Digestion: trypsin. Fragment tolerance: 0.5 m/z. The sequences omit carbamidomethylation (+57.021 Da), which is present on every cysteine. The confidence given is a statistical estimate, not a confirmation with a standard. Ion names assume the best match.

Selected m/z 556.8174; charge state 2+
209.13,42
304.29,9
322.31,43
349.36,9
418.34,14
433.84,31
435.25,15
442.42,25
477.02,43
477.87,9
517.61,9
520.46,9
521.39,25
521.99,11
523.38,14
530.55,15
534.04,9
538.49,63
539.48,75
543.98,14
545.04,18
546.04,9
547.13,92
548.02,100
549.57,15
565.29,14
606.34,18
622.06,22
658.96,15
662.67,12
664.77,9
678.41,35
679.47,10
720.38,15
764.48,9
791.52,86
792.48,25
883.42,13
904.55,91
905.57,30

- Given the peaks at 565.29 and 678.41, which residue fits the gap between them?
  Observed 113.12, residue mass 113.08, matched to leucine or isoleucine (L/I).

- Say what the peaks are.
  m/z 349.36: y3
m/z 565.29: y5
m/z 678.41: y6
m/z 791.52: y7
m/z 904.55: y8
m/z 521.39: y9^2
m/z 209.13: b2
m/z 322.31: b3
m/z 435.25: b4
m/z 764.48: b7
m/z 304.29: b3-H2O
m/z 548.02: prec-H2O^2
m/z 679.47: y6 iso1
m/z 792.48: y7 iso1
m/z 905.57: y8 iso1

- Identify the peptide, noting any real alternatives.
  AHIILTDTTK
Confidence: 99%
Alternative assignments: none close

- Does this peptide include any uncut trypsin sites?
  Zero.